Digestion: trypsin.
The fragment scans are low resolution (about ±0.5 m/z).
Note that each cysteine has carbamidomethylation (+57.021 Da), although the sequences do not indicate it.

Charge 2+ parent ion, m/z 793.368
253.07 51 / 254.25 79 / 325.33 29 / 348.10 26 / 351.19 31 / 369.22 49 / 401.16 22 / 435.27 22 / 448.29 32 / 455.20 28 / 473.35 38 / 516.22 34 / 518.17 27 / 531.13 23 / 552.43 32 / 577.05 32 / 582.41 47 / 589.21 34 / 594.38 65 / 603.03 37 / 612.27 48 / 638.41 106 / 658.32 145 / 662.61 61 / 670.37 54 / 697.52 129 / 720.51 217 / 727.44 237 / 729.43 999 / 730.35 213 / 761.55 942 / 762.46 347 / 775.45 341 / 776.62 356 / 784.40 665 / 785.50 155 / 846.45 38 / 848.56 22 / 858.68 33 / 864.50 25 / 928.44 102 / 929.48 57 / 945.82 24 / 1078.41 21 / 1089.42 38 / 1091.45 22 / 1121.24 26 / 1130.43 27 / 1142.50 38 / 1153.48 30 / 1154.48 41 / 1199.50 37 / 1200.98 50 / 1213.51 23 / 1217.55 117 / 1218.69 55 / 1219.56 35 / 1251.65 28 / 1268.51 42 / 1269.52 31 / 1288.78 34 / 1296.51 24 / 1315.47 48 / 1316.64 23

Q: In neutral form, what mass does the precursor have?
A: 1584.721 Da, the result of (m/z minus 1.00728) times 2.

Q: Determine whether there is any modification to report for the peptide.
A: Yes, specifically oxidation on M11.

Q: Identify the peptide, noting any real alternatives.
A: RPDSSDDRYVM[+15.9949]TK (prob. 98%)

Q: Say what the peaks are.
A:
254.25  b2
351.19  b3-H2O
369.22  b3
658.32  b6
720.51  b12++
784.40  precursor-H2O++
928.44  y7
929.48  b8
1199.50  y10-H2O
1217.55  y10
1218.69  y10 isotope

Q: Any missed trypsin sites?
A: missed=1; after R8.

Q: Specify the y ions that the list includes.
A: y7 and y10.

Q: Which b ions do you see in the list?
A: b2, b3, b6, b8 and b12.

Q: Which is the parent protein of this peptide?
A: Zinc finger RNA-binding protein (ZFR, Q96KR1), residues 718 to 730.